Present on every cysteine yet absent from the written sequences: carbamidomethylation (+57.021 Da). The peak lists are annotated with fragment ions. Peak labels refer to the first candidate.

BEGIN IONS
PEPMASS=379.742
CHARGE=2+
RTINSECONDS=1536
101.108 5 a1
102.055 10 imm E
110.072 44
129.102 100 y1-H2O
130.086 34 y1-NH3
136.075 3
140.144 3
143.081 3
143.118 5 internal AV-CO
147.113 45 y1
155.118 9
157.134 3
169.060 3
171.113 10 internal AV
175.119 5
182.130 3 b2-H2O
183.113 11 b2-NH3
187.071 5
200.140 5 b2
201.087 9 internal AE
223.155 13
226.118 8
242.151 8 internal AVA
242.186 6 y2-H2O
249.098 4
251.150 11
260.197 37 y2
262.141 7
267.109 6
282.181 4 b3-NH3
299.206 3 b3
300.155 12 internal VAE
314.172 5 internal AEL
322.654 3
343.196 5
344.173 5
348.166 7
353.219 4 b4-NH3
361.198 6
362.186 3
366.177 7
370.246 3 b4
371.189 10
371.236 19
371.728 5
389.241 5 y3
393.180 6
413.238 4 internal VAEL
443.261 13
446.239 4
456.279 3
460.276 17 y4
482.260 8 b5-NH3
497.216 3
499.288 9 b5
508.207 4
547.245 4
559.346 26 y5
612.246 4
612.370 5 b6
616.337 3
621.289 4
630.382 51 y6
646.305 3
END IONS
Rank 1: KAVAELK
Probability correct: 99%
Next best: none close
Mods: none
Matched intensity: 64%
Cleavages seen: 6 of 6
From protein: Glycine--tRNA ligase (GARS1, P41250)
Measured neutral mass: 757.469 Da
Specificity: one end was not made by the enzyme
Order taken from the database: none

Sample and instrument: Enzyme: trypsin. The peptide ions were fragmented by HCD; the mass spectrometer was Q Exactive.